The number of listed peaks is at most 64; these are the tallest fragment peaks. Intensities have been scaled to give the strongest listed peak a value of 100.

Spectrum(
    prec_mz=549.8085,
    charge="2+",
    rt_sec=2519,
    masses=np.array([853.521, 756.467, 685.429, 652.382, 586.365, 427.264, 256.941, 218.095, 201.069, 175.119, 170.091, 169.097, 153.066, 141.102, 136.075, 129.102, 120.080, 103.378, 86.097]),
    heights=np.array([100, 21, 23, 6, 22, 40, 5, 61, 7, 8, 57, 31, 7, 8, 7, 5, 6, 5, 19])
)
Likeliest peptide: NMPAVQVALR
Probability: 99%
Runners-up: nothing close
Modified residues: none | Calculated mass: 1097.6015 Da | Bond coverage: 5 of 9 | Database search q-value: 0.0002 | Organism: Saccharomyces cerevisiae | Observed mass: 1097.602 Da | Residues whose order the peaks leave open: N1-M2, Q6-L9
Interpreted peaks: immonium L/I 86.097 | PA-CO internal 141.102 | PA internal 169.097 | y1 175.119 | a2 218.095 | y8^2+ 427.264 | y5 586.365 | y6 685.429 | y7 756.467 | y8 853.521

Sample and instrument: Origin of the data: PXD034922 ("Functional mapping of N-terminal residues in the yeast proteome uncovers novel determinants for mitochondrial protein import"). The biological material was derived from Saccharomyces cerevisiae. The study tests whether N-terminal acetyltransferases NatA, NatB and NatC bind translating ribosomes that make specific sets of proteins, especially mitochondrial precursors for NatC. Protein A-tagged catalytic subunits (Ard1p, Nat3p, Mak3p) were immunoprecipitated by selective translating ribosome affinity purification, with an untagged strain as control. Co-purified proteins were identified by label-free LC-MS/MS in two independent experiments. Recorded for this sample: strain: BY4741; material: cells; genotype: MAK3-protein A tagged; treatment: bait Mak3p (NatC); extract: IgG affinity purification of translating ribosomes (sel-TRAP). enzyme=trypsin. The instrument was Q Exactive, and the fragmentation method was HCD.